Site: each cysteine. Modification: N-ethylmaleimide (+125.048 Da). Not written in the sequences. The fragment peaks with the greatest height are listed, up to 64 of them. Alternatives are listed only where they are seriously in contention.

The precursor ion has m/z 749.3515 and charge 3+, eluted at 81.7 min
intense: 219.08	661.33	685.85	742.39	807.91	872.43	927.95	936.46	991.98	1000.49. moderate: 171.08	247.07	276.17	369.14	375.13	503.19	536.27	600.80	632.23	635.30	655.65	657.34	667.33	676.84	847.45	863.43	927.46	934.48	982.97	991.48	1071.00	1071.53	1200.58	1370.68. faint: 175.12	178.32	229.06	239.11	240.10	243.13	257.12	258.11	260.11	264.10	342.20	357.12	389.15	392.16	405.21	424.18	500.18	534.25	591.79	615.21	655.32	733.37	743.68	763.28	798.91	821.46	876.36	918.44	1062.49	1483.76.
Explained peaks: [(175.12, "y1+"), (219.08, "a2+"), (229.06, "b2-H2O+"), (240.10, "QE-H2O internal"), (243.13, "LE internal"), (247.07, "b2+"), (257.12, "QQ internal"), (258.11, "QE internal"), (260.11, "MQ internal"), (276.17, "y2+"), (357.12, "b3-H2O+"), (375.13, "b3+"), (389.15, "QEM internal"), (405.21, "y3+"), (503.19, "b4+"), (534.25, "y4+"), (536.27, "y9++"), (591.79, "y10-H2O++"), (600.80, "y10++"), (632.23, "b5+"), (635.30, "y5+"), (657.34, "y11++"), (667.33, "y17+++"), (676.84, "y12-H2O++"), (685.85, "y12++"), (742.39, "y13++"), (743.68, "parent-NH3+++"), (763.28, "b6+"), (798.91, "y14-H2O++"), (807.91, "y14++"), (847.45, "y7+"), (863.43, "y15-H2O++"), (872.43, "y15++"), (876.36, "b7+"), (927.46, "y16-H2O++"), (927.95, "y16-NH3++"), (934.48, "y8+"), (936.46, "y16++"), (991.48, "y17-H2O++"), (991.98, "y17-NH3++"), (1000.49, "y17++"), (1071.53, "y9+"), (1200.58, "y10+"), (1370.68, "y12+"), (1483.76, "y13+")]
Proposed peptide: DMQQEMIGLEHSVLTEETR
Probability: 0.99
Other possibilities: none in contention
Formula: C92H152N26O35S2; Theoretical neutral mass: 2245.0355 Da; Precursor error: -1.3 ppm; Intensity explained: 83%; Bonds covered: 16 of 18; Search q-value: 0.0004

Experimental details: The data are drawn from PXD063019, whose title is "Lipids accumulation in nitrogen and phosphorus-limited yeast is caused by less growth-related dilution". The study's record names Yarrowia lipolytica and Rhodotorula toruloides. Sample details: strain: IFO0880; material: cells; method: label-free data-dependent acquisition, Orbitrap Fusion Lumos. Enzyme: trypsin. Peptides were fragmented with HCD.